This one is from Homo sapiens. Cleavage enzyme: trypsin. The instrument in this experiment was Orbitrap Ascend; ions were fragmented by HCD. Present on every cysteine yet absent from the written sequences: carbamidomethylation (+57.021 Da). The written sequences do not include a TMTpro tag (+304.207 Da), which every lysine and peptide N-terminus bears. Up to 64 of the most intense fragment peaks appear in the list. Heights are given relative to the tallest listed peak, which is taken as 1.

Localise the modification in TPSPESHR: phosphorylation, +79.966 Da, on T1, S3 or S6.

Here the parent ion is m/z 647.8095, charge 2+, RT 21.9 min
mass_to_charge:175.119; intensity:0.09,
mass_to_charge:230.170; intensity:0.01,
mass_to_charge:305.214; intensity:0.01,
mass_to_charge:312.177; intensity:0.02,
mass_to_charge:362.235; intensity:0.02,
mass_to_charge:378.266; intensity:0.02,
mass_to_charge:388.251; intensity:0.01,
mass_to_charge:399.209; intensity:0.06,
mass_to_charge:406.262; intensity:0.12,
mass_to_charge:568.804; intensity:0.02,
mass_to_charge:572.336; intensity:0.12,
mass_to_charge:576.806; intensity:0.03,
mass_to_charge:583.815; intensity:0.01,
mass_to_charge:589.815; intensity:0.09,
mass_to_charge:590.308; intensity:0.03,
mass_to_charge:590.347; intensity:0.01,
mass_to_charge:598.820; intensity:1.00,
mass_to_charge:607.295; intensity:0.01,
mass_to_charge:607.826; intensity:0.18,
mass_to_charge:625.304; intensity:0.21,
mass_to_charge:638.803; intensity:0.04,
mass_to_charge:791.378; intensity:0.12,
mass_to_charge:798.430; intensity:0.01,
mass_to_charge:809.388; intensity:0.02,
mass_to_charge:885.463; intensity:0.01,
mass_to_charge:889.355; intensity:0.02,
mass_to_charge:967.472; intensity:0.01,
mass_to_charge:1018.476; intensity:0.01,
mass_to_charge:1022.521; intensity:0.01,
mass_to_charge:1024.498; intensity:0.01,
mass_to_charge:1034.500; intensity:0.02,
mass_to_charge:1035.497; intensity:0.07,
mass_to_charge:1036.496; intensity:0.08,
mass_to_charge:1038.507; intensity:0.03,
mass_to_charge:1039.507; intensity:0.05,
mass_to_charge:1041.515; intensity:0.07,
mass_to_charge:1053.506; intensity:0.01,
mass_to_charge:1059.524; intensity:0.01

Site: S3. Peptide: TPS[Phospho]PESHR. Looking at b1 at 406.262 and y7 at 889.355, the match is with S3, not with T1. The observation of y3 at 399.209 and y5 at 625.304 is consistent with S3 and inconsistent with S6.

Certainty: very strong, 98%
Fragment annotation: y1 (175.119), y2 (312.177), y3 (399.209), y5 (625.304), y7 (889.355), b1 (406.262), y5-H2O (607.295), y7-H3PO4 (791.378), b3-H3PO4 (572.336), b5-H3PO4 (798.430), b6-H3PO4 (885.463), b7-H3PO4 (1022.521), a1 (378.266), precursor-H3PO4^2+ (598.820), precursor-H2O^2+ (638.803), intact tag (305.214)